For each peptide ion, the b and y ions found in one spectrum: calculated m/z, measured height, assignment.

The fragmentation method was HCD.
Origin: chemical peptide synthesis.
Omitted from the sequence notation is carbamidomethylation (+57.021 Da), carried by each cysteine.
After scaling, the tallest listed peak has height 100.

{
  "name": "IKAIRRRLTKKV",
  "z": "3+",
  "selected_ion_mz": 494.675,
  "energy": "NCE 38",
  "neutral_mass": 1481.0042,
  "productMz": [118.086,246.181,554.875,618.922,620.920,682.970,684.967],
  "ab": [38,23,39,100,87,48,88],
  "label": ["y1","y2","b9^2+","b10^2+","y10^2+","b11^2+","y11^2+"]
}

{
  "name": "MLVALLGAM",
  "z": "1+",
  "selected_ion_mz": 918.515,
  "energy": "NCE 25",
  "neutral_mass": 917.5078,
  "productMz": [150.058,221.095,245.132,278.117,344.200,391.201,415.237,504.285,528.321,575.322,641.405,674.391,698.427,769.464],
  "ab": [2,2,10,5,17,9,55,13,100,8,40,3,28,28],
  "label": ["y1","y2","b2","y3","b3","y4","b4","y5","b5","y6","b6","y7","b7","b8"]
}

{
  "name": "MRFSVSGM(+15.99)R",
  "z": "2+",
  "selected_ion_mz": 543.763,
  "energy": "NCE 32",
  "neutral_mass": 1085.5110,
  "productMz": [175.119,288.149,435.217,466.208,478.243,522.249,565.276,621.318,652.308,708.350,765.371,799.377,912.407],
  "ab": [100,41,6,14,7,8,10,24,16,16,29,29,12],
  "label": ["y1","b2","b3","y4","y8^2+","b4","y5","b5","y6","b6","b7","y7","b8"]
}

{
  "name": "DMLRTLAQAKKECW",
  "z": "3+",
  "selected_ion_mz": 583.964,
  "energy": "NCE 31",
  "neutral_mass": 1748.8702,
  "productMz": [205.097,247.075,258.634,309.157,360.159,365.128,365.699,375.684,401.218,411.202,465.247,475.232,494.170,500.766,510.750,516.260,617.308,617.816,622.265,628.861,693.382,695.867,730.392,750.360,752.409,773.397,801.429,817.929,821.397,929.487,949.456,1000.524,1020.493,1128.619],
  "ab": [61,25,2,13,4,28,15,15,21,22,10,10,4,3,23,28,60,10,38,22,45,15,71,49,57,72,100,4,66,34,13,19,10,8],
  "label": ["y1","b2","b4^2+","b5^2+","b3","y2","b6^2+","y5^2+","b7^2+","y6^2+","b8^2+","y7^2+","y3","b9^2+","y8^2+","b4","b5","y10^2+","y4","b11^2+","b12^2+","y11^2+","b6","y5","y12^2+","b13^2+","b7","y13^2+","y6","b8","y7","b9","y8","b10"]
}

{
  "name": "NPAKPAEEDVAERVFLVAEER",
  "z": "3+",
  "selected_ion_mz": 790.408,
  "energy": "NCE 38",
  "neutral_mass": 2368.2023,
  "productMz": [175.119,212.103,283.140,304.162,504.241,559.819,603.310,709.394,716.394,766.907,831.428,863.462,895.950,931.468,962.531,979.995,1044.042],
  "ab": [39,40,31,29,3,6,4,33,5,8,7,6,6,13,8,100,8],
  "label": ["y1","b2","b3","y2","y4","y9^2+","y5","y12^2+","y6","y13^2+","y14^2+","y7","y15^2+","y16^2+","y8","y17^2+","y18^2+"]
}

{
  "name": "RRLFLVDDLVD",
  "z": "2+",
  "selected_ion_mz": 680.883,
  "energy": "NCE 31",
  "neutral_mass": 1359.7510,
  "productMz": [134.045,233.113,313.210,343.727,393.261,426.294,450.774,508.288,564.830,573.362,614.364,686.446,785.514,900.541,1015.568,1128.652],
  "ab": [1,3,1,1,4,1,48,100,24,1,23,1,1,1,1,2],
  "label": ["y1","y2","b2","b5^2+","b6^2+","b3","b7^2+","b8^2+","b9^2+","b4","b10^2+","b5","b6","b7","b8","b9"]
}

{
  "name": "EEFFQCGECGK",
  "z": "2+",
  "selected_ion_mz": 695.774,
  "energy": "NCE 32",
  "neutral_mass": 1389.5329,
  "productMz": [147.113,204.134,259.092,364.165,406.161,493.197,493.208,550.229,710.260,838.318,985.387,1132.455],
  "ab": [31,21,85,58,11,7,7,50,100,41,54,30],
  "label": ["y1","y2","b2","y3","b3","y8^2+","y4","y5","y6","y7","y8","y9"]
}

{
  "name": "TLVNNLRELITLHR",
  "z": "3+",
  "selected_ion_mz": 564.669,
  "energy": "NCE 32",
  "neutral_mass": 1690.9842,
  "productMz": [175.119,215.139,263.658,312.178,314.207,320.200,406.243,425.262,470.764,519.314,526.310,527.306,575.856,632.878,639.394,689.899,690.914,739.434,752.478,795.976,881.520,940.521,1053.605,1166.689],
  "ab": [5,16,1,1,1,1,1,2,1,2,7,2,2,4,4,33,6,100,1,7,1,1,1,1],
  "label": ["y1","b2","y4^2+","y2","b3","y5^2+","b7^2+","y3","b8^2+","y8^2+","y4","b9^2+","y9^2+","y10^2+","y5","y11^2+","b12^2+","y12^2+","y6","y13^2+","y7","b8","b9","b10"]
}

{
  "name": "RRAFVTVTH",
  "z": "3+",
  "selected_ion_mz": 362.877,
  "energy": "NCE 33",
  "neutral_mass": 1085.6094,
  "productMz": [156.077,157.108,192.627,257.124,266.161,315.695,356.193,366.219,384.247,415.753,466.277,531.315,556.309,630.383,731.431,830.500],
  "ab": [100,4,3,15,6,6,3,39,1,12,5,2,1,3,4,2],
  "label": ["y1","b2^2+","b3^2+","y2","b4^2+","b5^2+","y3","b6^2+","b3","b7^2+","b8^2+","b4","y5","b5","b6","b7"]
}

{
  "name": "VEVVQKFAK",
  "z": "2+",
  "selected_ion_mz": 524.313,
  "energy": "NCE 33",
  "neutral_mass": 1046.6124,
  "productMz": [147.113,218.150,229.118,328.187,360.724,365.218,410.258,427.255,474.779,493.313,555.314,621.372,720.440,819.509,948.551],
  "ab": [35,34,100,19,7,25,14,3,10,22,1,29,47,47,18],
  "label": ["y1","y2","b2","b3","y6^2+","y3","y7^2+","b4","y8^2+","y4","b5","y5","y6","y7","y8"]
}